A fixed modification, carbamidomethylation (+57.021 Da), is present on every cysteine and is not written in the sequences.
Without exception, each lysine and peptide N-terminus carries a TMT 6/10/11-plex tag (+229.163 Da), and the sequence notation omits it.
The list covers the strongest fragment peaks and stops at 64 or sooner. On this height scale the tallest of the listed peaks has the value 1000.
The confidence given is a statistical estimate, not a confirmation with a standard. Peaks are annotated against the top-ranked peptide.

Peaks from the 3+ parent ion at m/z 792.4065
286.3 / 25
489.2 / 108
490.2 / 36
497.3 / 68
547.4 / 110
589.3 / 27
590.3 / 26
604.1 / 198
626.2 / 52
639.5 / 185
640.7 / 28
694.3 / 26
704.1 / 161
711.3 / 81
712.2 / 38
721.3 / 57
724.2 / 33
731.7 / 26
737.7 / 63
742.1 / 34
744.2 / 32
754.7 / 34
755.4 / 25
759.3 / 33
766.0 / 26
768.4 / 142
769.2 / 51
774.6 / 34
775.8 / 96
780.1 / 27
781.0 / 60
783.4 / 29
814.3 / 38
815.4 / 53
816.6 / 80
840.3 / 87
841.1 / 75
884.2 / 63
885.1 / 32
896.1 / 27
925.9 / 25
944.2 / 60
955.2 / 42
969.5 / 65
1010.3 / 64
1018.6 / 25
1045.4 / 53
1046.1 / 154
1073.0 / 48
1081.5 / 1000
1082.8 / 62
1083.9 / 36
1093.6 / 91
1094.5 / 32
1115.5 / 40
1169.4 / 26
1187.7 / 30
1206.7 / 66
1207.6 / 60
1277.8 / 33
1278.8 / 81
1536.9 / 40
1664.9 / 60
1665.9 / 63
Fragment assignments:
mz,ion
286.3,y3
711.3,y7
840.3,y8
969.5,y9
1169.4,y11
1093.6,b8
547.4,b8²⁺
1206.7,b9
604.1,b9²⁺
1277.8,b10
639.5,b10²⁺
704.1,b11²⁺
768.4,b12²⁺
1664.9,b13
1081.5,b18²⁺
694.3,y7-NH3
712.2,y7 M+1
1094.5,b8 M+1
1207.6,b9 M+1
1665.9,b13 M+1
Top candidate: IGTNMYALLAEEEPQEAAPV
Est. probability: 90%
Next best: none in contention
Elemental formula: C102[13C]4H168N23[15N]O35S
Calculated monoisotopic mass: 2374.1929 Da
Explained intensity: 54%
Backbone bonds with an ion: 8 of 19
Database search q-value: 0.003
Protein's organism: Paratrimastix pyriformis
Measured neutral mass: 2374.198 Da

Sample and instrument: Origin (species): Paratrimastix pyriformis. Sample conditions: material: cells; tmt channels: differential centrifugation subcellular fractions (LOPIT). Protein digestion was performed with trypsin. Data were collected with CID fragmentation on Orbitrap Fusion. Fragment masses are of low resolution, good to about 0.5 m/z.